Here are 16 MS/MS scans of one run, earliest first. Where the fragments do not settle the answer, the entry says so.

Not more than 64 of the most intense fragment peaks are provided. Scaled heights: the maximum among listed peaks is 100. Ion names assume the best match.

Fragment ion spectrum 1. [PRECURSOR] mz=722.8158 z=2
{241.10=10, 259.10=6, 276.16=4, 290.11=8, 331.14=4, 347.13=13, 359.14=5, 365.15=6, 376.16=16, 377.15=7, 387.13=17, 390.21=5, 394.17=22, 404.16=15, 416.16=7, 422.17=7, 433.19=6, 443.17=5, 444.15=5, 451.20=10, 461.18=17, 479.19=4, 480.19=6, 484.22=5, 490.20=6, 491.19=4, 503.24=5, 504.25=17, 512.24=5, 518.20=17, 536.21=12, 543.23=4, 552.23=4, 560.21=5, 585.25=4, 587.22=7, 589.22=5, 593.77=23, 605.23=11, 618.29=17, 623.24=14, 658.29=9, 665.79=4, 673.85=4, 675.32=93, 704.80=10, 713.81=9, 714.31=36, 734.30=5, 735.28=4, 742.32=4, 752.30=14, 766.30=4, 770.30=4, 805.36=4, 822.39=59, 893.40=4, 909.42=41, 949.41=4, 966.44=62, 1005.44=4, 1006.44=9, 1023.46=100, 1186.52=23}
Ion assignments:
1023.46	y10
675.32	y6
966.44	y9
822.39	y7
909.42	y8
593.77	y11++
1186.52	y11
394.17	a5
504.25	y4
518.20	b7-H2O
461.18	b6-H2O
618.29	y5
404.16	b5-H2O
752.30	b9-H2O
623.24	b8
536.21	b7
605.23	b8-H2O
241.10	b4-H2O
451.20	a6
658.29	y6-NH3
713.81	precursor-H2O++
1006.44	y10-NH3
422.17	b5
365.15	internal GGSY
259.10	b4
512.24	y10++
390.21	y3
770.30	b9
805.36	y7-NH3
276.16	y2
1005.44	y10-H2O
585.25	y11-NH3++
949.41	y9-NH3
479.19	b6
665.79	y13++
742.32	a9
Peptide: GGGSYGGSFGNNNSR[Methyl]
Probability correct: 0.85
Other candidates: none close

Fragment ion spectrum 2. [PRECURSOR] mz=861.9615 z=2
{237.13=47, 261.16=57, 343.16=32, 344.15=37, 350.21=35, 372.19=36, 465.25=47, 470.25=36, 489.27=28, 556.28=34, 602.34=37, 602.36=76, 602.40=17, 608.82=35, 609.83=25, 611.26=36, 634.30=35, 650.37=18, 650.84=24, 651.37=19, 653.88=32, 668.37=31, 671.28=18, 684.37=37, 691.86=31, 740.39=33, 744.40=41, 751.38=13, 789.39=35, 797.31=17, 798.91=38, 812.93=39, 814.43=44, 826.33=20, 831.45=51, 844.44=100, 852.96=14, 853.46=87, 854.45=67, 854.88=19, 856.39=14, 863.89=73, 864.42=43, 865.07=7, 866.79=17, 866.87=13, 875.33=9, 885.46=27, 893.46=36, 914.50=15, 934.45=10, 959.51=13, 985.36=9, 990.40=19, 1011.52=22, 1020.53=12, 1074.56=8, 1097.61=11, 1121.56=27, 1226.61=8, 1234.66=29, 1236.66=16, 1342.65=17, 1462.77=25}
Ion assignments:
853.46	precursor-NH3++
261.16	y2
831.45	y7
465.25	b4
237.13	b2
814.43	y7-NH3
602.34	y5
372.19	y3-H2O
350.21	b3
608.82	b10-H2O++
1234.66	b10
489.27	y4
1121.56	b9
1462.77	b12
650.37	b5
852.96	precursor-H2O++
959.51	y8
1020.53	b8
Peptide: VHLDK[Carbamidomethyl]NQQTLVENK
Probability correct: 0.75
Other candidates: none close

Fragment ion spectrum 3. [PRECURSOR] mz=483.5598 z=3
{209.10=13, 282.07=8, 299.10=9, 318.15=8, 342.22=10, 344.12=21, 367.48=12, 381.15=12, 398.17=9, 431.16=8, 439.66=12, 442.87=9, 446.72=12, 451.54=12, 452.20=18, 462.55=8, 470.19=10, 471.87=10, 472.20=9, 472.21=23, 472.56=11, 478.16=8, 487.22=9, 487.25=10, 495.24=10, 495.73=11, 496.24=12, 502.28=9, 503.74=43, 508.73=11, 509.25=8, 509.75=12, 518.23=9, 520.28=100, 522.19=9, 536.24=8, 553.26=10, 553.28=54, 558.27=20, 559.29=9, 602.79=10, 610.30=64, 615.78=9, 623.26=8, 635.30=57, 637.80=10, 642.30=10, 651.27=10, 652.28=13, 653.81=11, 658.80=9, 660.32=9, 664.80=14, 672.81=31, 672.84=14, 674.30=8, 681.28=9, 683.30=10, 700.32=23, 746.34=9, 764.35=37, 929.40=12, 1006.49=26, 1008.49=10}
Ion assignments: -
Peptide: no peptide assigned

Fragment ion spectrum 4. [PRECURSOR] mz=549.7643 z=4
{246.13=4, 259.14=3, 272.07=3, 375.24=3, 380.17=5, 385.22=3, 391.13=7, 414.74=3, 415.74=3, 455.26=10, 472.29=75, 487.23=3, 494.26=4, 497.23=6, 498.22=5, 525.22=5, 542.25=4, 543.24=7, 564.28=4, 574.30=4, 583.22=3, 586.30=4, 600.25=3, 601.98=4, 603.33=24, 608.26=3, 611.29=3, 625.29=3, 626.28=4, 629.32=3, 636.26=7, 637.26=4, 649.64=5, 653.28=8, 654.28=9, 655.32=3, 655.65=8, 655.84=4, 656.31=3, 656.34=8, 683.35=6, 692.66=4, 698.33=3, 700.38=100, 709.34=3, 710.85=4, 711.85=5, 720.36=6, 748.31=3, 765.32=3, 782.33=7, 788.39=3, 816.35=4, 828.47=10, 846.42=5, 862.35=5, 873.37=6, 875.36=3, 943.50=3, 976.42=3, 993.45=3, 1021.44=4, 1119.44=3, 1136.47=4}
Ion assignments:
700.38	y6
472.29	y4
603.33	y5
455.26	y4-NH3
828.47	y7
656.34	y11++ isotope
391.13	b3
683.35	y6-NH3
380.17	internal NHQ
525.22	internal C[Carbamidomethyl]INH
655.84	y11++
586.30	y5-NH3
574.30	y10++
710.85	y12-H2O++
943.50	y8
375.24	y3
259.14	y2-NH3
788.39	y13++
414.74	y7++
600.25	b5-H2O
Peptide: TEC[Carbamidomethyl]INHQYGFDKPMPVTR via the M+3 peak
Probability correct: 0.95
Other candidates: none close

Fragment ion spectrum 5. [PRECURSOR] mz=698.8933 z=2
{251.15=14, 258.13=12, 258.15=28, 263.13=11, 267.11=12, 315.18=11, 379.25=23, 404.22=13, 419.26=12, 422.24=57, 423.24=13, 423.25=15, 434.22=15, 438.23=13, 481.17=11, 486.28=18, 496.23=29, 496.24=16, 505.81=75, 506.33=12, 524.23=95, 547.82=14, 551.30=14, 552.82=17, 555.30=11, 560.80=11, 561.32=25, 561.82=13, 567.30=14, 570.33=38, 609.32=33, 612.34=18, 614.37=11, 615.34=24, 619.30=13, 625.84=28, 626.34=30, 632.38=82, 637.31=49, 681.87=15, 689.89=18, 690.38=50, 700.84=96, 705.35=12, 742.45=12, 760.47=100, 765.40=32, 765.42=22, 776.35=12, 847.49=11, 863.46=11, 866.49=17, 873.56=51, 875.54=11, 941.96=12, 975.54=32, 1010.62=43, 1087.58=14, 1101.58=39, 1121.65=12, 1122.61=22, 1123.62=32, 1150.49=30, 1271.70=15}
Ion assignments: -
Peptide: no reliable match

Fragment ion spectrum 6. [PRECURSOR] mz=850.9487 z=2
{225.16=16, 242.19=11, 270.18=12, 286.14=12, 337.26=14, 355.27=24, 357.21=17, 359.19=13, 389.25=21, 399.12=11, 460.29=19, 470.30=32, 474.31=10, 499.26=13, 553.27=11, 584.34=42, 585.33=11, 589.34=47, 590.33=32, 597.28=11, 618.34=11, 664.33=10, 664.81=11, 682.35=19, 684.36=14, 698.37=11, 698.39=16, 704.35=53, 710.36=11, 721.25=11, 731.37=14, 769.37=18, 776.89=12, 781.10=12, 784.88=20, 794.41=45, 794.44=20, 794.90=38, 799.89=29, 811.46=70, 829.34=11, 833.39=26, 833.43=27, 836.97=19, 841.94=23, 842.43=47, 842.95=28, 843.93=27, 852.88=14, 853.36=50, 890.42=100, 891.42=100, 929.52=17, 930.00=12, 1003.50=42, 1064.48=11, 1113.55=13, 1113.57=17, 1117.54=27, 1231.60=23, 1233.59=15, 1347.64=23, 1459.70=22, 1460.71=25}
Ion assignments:
891.42	y8 isotope
890.42	y8
811.46	b7
704.35	y6
589.34	y5
842.43	precursor-NH3++
794.41	y14++
584.34	b5
1003.50	y9
470.30	b4
1117.54	y10
833.39	y7
1460.71	y13 isotope
355.27	b3
841.94	precursor-H2O++
1231.60	y11
1459.70	y13
389.25	y3
794.44	b7-NH3
460.29	y4
357.21	internal KLS[Formyl]
698.39	b6
225.16	b2-NH3
337.26	b3-H2O
499.26	b9++
242.19	b2
664.81	y12-H2O++
Peptide: IKLS[Formyl]NNLGEDEATLR
Probability correct: 0.90
Other candidates: none close

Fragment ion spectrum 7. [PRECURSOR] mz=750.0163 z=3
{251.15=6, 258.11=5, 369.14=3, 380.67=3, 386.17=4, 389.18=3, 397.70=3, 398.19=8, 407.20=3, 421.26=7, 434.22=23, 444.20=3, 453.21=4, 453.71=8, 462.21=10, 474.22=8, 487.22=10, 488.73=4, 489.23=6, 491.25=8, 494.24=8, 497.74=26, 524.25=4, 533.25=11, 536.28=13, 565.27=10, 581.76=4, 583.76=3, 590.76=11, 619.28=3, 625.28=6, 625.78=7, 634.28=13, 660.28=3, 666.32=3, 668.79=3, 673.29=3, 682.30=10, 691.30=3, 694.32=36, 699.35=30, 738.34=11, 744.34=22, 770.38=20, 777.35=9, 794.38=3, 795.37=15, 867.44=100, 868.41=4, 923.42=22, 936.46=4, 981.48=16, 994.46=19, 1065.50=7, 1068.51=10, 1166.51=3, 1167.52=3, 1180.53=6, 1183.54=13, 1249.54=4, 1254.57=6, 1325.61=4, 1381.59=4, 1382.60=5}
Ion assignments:
867.44	y7
699.35	y5
497.74	b9++
434.22	y7++
744.34	precursor-NH3+++
923.42	b8
770.38	y6
994.46	b9
981.48	y8
795.37	b7
536.28	y4
634.28	b12++
1183.54	y10
533.25	b10++
590.76	b11++
462.21	b8++
682.30	b13-H2O++
1068.51	y9
777.35	b7-H2O
491.25	y8++
398.19	b7++
494.24	b4
1065.50	b10
625.78	b12-NH3++
421.26	y3
1254.57	y11
1180.53	b11
251.15	b2
625.28	b12-H2O++
258.11	internal AAD
1382.60	b13 isotope
453.21	b8-H2O++
581.76	b11-H2O++
488.73	b9-H2O++
524.25	b10-H2O++
1381.59	b13
1249.54	b12-H2O
386.17	internal QAAD
1325.61	y12
691.30	b13++
1167.52	y10-NH3 isotope
583.76	y10-NH3++
619.28	y11-NH3++
389.18	b7-H2O++
1166.51	y10-NH3
Peptide: LHDQSE[Methyl]AQAADSNPAYDFVR
Probability correct: 0.80
Other candidates: LHD[Methyl]QSEAQAADSNPAYDFVR (confidence 0.10)

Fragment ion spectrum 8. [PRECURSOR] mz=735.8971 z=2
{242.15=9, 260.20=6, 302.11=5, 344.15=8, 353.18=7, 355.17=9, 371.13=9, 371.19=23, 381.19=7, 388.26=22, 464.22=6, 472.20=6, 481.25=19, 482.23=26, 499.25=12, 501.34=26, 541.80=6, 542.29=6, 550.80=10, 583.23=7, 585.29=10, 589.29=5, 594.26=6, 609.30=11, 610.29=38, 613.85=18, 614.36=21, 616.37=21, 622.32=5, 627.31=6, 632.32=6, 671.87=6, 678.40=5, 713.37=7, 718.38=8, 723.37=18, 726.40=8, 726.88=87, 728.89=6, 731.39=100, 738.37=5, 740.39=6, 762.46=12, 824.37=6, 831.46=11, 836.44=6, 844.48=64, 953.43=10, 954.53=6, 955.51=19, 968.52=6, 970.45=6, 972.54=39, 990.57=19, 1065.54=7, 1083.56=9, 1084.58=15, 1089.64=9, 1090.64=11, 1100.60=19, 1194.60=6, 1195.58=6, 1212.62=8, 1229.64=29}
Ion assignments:
731.39	y6
726.88	precursor-H2O++
844.48	y7
972.54	y8
610.29	b5-NH3
1229.64	y10
482.23	b4-NH3
501.34	y4
371.19	b3
388.26	y3
616.37	y5
1100.60	y9
481.25	b4-H2O
955.51	y8-NH3
723.37	b6-NH3
499.25	b4
609.30	b5-H2O
550.80	y9++
953.43	b8-NH3
1083.56	y9-NH3
242.15	b2
344.15	internal LN[Deamidated]D
1212.62	y10-NH3
1065.54	b9-H2O
353.18	b3-H2O
713.37	y6-H2O
954.53	y8-H2O
541.80	y9-H2O++
260.20	y2
472.20	internal QLN[Deamidated]D
542.29	y9-NH3++
970.45	b8
627.31	b5
671.87	y11++
740.39	b6
Peptide: QLEQQLN[Deamidated]DLQIK
Probability correct: 0.50
Other candidates: QLEQQLN[Deamidated]DIQIK (confidence 0.50)

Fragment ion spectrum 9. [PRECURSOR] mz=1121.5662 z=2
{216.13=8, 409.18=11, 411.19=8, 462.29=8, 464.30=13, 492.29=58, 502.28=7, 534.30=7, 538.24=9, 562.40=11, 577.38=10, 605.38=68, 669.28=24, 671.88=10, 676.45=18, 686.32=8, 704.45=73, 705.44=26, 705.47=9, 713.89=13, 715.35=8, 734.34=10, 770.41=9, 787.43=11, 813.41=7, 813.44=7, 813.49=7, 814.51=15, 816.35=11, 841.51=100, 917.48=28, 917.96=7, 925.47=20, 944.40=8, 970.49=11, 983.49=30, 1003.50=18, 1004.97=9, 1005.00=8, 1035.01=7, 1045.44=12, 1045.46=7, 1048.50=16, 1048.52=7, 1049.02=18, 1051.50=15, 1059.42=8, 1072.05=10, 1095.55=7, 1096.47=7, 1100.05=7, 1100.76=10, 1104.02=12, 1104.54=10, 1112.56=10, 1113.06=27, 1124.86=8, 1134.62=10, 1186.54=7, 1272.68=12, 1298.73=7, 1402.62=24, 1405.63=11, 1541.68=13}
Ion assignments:
841.51	b8
704.45	b7
605.38	b6
492.29	b5
917.48	b18++
1113.06	precursor-NH3++
669.28	y5
925.47	y17++
676.45	a7
1003.50	y19++
1049.02	b20++ isotope
713.89	b15++
464.30	a5
1045.44	y9
816.35	y6
787.43	b16++
1072.05	y20++
577.38	a6
1112.56	precursor-H2O++
538.24	y4
944.40	y8
1048.52	b20++
1298.73	b13
Peptide: VHGVVLVHPTGTTAGFMEMMK
Probability correct: 0.75
Other candidates: none close

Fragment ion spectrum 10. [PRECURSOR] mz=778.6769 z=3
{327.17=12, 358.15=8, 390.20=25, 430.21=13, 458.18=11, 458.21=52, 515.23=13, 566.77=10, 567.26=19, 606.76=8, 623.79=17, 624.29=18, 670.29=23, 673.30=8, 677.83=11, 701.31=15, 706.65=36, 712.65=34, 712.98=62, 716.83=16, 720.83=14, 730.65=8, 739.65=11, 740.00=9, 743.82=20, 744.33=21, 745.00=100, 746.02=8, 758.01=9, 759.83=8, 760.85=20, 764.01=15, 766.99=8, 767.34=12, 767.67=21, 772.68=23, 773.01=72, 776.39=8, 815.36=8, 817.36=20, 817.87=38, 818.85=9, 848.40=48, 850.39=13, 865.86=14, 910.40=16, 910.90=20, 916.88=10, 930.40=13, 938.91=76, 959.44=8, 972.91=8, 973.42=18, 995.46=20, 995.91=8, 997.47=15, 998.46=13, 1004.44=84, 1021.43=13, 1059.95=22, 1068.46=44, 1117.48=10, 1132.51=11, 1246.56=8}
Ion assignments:
745.00	y18+++
1004.44	y16++
938.91	y15++
773.01	precursor-NH3+++
712.98	y17+++ isotope
458.21	b4
848.40	y7
1068.46	y17++
817.87	y13++ isotope
712.65	y17+++
390.20	y3
670.29	b11++
772.68	precursor-H2O+++
1059.95	y17-NH3++
910.90	y14++ isotope
817.36	y13++
995.46	y8
743.82	b12++
973.42	b16++ isotope
624.29	y10++ isotope
623.79	y10++
716.83	y11++
910.40	y14++
701.31	b6
515.23	b5
430.21	a4
930.40	y15-NH3++
1021.43	b17-NH3++
327.17	b3
1132.51	y9
566.77	y9++
815.36	b7
995.91	y16-NH3++
972.91	b16++
1246.56	y10
Peptide: TPQMGWNSWNHFGC[Propionamide]NINEK
Probability correct: 0.70
Other candidates: none close

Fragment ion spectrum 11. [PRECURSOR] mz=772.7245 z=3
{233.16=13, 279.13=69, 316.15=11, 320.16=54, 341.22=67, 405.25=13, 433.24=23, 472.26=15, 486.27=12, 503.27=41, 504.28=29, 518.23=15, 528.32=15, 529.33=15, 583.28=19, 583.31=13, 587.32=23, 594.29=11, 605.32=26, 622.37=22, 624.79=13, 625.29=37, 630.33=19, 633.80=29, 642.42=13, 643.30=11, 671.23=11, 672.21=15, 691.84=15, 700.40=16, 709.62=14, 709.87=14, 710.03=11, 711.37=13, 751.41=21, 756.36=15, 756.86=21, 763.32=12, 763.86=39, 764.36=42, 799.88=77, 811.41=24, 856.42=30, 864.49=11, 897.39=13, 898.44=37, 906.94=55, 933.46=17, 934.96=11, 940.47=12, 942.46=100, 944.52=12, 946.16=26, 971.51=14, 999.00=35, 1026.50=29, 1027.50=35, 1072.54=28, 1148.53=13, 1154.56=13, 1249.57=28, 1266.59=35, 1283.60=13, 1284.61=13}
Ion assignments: -
Peptide: no peptide assigned

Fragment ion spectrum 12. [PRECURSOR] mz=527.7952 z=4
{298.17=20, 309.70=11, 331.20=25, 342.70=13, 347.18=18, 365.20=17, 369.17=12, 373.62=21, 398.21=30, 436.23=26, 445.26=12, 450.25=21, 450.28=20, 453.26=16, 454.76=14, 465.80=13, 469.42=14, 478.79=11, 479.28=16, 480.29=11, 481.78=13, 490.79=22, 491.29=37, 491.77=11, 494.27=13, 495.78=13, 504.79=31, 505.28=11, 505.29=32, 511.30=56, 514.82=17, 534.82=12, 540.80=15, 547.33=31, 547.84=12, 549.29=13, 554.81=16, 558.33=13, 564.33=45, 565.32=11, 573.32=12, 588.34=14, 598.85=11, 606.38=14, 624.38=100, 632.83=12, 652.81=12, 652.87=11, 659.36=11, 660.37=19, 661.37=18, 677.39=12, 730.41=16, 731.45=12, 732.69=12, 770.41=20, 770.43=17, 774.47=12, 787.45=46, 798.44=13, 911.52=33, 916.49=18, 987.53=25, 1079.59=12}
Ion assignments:
624.38	y5
511.30	y4
787.45	y6
564.33	b5
504.79	b9++
398.21	y3
436.23	b4
331.20	b6++
987.53	y8
770.41	y6-NH3
661.37	b6
916.49	y7
347.18	b3-H2O
365.20	b3
588.34	b11-NH3++
495.78	b9-H2O++
494.27	y8++
558.33	y14+++
774.47	b7
652.87	b12-NH3++
Peptide: [Glu->pyro-Glu]-ERPAKPISFLAEYLLNHK
Probability correct: 0.65
Other candidates: none close

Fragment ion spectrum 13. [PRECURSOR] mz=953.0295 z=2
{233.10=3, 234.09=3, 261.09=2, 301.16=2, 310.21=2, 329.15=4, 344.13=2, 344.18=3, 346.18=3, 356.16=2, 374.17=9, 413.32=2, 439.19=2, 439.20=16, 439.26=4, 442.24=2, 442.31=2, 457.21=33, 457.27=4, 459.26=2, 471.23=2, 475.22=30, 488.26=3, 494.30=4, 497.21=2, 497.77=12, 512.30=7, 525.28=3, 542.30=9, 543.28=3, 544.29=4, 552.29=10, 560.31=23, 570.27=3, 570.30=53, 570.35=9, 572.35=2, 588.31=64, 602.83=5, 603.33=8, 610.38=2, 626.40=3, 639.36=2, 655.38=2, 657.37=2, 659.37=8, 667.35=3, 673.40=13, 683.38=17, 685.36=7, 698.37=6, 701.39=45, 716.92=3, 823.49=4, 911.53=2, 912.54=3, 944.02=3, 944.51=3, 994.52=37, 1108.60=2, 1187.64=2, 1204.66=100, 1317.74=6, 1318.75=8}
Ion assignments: -
Peptide: unidentified

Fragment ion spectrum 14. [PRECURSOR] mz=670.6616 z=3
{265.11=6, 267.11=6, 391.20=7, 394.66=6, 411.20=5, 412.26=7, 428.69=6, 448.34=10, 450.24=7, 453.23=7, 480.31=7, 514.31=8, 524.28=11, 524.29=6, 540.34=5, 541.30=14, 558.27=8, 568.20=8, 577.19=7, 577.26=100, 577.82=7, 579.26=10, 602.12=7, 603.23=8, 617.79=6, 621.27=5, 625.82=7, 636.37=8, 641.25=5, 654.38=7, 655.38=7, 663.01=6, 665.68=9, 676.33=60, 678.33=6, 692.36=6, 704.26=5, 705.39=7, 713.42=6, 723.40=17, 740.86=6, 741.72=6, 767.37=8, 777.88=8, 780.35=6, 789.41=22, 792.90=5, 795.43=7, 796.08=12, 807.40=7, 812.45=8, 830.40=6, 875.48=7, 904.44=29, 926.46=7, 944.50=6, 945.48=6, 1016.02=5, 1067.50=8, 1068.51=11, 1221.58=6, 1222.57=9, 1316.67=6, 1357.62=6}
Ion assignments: -
Peptide: unknown

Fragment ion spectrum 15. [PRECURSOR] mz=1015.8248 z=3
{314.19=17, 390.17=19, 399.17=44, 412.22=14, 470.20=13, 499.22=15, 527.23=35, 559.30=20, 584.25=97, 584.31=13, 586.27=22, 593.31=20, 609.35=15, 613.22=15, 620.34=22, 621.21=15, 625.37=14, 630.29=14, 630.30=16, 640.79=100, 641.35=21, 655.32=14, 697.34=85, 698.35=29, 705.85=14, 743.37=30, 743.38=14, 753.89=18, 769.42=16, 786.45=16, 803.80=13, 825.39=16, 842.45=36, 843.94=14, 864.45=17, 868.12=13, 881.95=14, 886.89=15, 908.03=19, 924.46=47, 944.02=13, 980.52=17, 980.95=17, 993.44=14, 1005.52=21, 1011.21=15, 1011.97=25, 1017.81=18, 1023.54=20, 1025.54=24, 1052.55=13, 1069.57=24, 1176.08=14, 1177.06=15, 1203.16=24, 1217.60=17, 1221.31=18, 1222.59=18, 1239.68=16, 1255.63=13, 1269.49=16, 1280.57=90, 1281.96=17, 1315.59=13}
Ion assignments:
640.79	y10++
584.25	b6
1280.57	y10
697.34	y11++
924.46	b9
399.17	b4
527.23	b5
1011.97	y17++
1005.52	b10-H2O
1023.54	b10
1222.59	y21-H2O++
Peptide: C[Pyro-carbamidomethyl]ALAQGVQIVGVNDPFIPADYM[Oxidation]VYMFK
Probability correct: 0.25
Other candidates: C[Pyro-carbamidomethyl]ALAQGVQIVGVNDPFIPADYMVYM[Oxidation]FK (confidence 0.10)

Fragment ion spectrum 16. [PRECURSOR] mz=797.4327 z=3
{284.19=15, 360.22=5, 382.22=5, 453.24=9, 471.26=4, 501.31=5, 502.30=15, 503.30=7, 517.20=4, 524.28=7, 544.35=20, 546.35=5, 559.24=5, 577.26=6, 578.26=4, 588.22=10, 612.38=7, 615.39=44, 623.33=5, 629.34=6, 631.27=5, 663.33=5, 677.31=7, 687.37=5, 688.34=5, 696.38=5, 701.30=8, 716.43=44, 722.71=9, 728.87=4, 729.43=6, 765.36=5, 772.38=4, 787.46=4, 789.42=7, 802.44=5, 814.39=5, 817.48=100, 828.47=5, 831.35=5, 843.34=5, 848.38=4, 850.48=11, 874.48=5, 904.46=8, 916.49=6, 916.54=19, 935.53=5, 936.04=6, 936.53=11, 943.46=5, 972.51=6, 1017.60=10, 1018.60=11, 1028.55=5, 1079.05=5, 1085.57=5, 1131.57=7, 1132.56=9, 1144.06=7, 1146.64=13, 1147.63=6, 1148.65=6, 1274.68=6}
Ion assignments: -
Peptide: unidentified

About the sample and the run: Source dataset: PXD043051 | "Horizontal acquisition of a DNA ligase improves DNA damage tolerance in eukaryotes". This one is from Adineta vaga. Digestion protease: trypsin. The spectra were recorded on timsTOF Pro.